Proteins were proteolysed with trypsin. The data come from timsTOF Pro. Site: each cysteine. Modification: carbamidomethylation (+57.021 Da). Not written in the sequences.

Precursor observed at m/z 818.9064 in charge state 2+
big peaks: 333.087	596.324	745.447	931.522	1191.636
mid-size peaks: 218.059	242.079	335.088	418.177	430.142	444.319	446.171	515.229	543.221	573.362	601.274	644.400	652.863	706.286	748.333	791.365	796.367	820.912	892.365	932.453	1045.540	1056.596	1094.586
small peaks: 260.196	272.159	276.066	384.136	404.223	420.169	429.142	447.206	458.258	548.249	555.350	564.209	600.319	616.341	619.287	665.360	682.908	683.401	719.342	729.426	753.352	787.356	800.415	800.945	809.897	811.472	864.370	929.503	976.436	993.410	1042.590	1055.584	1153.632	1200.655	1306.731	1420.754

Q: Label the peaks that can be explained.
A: 260.196 y2 +LK | 444.319 y4 +AL | 573.362 y5 +E | 644.400 y6 +A | 745.447 y7 +T | 931.522 y8 +W | 1094.586 y9 +Y | 1191.636 y10 +P | 596.324 y10²⁺ | 652.863 y11²⁺ +L | 218.059 b2 +GC | 333.087 b3 +D | 446.171 b4 +L | 543.221 b5 +P | 706.286 b6 +Y | 892.365 b7 +W | 993.410 b8 +T | 555.350 y5-H2O | 418.177 a4 | 515.229 a5 | 864.370 a7 | 809.897 precursor-H2O²⁺ | 276.066 int(CD) | 447.206 int(PYW) | 548.249 int(PYWT) | 619.287 int(PYWTA) | 748.333 int(PYWTAE)

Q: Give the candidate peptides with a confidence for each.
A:
1. GCDLPYWTAEALLK (0.99)

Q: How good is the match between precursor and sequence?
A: Against the calculated m/z of 818.9056, the error is +1.0 ppm.

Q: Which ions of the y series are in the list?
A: y2, y4, y5, y6, y7, y8, y9, y10 and y11.